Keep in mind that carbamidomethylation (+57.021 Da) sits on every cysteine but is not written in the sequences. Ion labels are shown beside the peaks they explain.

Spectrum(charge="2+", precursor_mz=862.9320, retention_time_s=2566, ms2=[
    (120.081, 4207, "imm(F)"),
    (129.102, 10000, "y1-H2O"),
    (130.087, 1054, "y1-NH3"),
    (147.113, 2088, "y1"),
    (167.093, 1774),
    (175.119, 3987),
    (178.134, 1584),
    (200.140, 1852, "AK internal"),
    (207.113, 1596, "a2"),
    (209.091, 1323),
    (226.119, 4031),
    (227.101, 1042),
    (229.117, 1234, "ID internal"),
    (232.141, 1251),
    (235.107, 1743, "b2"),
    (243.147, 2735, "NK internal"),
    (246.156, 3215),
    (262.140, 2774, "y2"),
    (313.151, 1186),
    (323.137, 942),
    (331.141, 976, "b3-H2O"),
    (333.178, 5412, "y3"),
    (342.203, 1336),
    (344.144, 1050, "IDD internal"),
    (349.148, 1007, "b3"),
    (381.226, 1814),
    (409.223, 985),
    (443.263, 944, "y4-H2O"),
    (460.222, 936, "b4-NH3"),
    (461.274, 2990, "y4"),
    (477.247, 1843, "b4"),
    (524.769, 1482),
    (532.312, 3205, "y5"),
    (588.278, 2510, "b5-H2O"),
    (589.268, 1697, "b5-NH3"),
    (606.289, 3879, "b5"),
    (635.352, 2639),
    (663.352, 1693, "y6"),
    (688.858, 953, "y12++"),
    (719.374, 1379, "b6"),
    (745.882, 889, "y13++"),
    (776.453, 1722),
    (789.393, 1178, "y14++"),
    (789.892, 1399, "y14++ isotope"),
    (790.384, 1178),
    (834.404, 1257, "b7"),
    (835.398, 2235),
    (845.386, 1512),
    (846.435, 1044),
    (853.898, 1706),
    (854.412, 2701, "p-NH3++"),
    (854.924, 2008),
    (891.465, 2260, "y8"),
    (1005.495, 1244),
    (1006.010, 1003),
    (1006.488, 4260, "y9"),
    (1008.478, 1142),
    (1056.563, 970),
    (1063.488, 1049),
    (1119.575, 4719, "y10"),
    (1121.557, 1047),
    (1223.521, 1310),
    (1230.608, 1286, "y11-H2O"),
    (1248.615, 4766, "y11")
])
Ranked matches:
* FSNKEIDDLMAKADK 0.99
Chemical formula: C74H121N19O26S | Precursor error: +2.5 ppm | Bonds covered: 13 of 14 | Neutral mass: 1723.849 Da | Order not fixed by the main ion series: D8-L9

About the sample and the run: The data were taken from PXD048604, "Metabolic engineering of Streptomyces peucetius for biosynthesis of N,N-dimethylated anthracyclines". The sample analysed here came from Streptomyces peucetius subsp. caesius. The protein sample was treated with trypsin for digestion. For these measurements the instrument was Q Exactive HF and fragmentation was done by HCD.